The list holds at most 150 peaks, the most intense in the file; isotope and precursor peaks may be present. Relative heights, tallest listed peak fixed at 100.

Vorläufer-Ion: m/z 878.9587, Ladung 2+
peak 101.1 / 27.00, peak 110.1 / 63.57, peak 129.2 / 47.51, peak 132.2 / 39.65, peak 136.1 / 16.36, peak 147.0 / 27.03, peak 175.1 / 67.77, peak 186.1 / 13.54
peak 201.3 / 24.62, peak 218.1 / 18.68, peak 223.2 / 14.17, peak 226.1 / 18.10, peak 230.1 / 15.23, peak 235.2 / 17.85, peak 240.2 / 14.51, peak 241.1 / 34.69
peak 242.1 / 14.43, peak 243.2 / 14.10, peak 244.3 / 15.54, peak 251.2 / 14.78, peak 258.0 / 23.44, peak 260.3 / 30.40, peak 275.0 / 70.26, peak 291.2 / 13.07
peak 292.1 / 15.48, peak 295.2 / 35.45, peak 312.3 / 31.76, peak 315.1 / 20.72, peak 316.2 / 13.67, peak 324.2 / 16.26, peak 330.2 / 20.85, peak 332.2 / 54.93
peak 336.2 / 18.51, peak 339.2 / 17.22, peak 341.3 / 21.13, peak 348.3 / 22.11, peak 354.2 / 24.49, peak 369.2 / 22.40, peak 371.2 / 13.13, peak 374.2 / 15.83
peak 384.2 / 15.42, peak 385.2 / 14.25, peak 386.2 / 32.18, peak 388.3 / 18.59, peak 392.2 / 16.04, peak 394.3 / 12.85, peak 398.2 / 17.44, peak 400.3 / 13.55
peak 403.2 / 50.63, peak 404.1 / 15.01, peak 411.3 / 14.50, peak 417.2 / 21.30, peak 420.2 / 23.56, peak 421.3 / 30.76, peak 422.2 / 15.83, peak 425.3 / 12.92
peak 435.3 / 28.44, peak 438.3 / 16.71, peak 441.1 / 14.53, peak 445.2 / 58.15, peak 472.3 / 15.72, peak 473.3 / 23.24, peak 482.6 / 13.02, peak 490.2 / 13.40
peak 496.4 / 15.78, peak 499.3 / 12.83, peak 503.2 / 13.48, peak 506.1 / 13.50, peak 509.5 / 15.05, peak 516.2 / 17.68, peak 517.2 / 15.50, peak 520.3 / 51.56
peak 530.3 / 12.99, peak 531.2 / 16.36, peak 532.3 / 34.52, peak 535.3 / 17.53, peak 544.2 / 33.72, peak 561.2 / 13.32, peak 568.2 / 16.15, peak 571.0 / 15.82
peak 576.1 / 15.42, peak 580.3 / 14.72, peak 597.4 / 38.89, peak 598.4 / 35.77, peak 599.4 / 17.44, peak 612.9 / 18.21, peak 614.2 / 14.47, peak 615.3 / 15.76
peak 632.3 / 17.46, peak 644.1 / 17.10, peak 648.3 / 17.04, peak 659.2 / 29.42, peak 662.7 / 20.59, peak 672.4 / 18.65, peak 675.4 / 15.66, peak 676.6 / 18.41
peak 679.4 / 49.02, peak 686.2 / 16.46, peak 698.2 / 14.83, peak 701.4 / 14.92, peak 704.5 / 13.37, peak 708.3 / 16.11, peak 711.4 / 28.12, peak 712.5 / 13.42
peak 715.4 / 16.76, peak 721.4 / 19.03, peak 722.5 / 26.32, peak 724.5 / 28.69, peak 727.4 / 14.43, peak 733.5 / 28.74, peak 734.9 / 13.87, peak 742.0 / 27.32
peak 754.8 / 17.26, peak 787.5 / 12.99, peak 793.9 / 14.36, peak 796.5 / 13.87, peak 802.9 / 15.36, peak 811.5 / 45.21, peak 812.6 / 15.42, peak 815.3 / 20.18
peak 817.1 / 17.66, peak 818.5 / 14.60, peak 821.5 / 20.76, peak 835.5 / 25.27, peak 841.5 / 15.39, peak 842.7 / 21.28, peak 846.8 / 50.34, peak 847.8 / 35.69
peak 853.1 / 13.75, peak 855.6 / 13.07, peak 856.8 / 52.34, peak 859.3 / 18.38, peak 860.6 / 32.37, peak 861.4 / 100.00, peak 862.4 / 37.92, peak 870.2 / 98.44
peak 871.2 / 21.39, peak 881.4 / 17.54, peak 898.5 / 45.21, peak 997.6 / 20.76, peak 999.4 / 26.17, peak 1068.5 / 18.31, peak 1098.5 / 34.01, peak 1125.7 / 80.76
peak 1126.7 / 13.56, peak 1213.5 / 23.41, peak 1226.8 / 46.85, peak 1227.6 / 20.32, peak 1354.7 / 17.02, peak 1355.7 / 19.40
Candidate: NC[Carbamidomethyl]QQTGGLSGRPLQLK [99%]
Elemental formula: C72H125N25O24S; Backbone bonds with an ion: 9 of 15; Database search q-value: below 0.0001; Precursor neutral mass: 1755.903 Da
Marked peaks:
m/z 129.2: y1-H2O
m/z 147.0: y1
m/z 258.0: b2-NH3
m/z 260.3: y2
m/z 275.0: b2
m/z 371.2: y3-NH3
m/z 388.3: y3
m/z 403.2: b3
m/z 404.1: b3 13C
m/z 531.2: b4
m/z 614.2: b5-H2O
m/z 615.3: b5-NH3
m/z 632.3: b5
m/z 811.5: y7
m/z 812.6: y7 13C
m/z 859.3: b8
m/z 870.2: precursor-H2O++
m/z 898.5: y8
m/z 1125.7: y11
m/z 1126.7: y11 13C
m/z 1226.8: y12
m/z 1354.7: y13

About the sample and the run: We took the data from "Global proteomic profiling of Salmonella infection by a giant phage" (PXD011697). The specimen is from Salmonella phage SPN3US. Sample conditions: material: cells; medium: M9CA medium with glucose. Peptides were generated by digestion with trypsin. Spectrometer: Orbitrap Fusion Lumos. Low-resolution MS/MS; allow 0.5 m/z on fragment masses.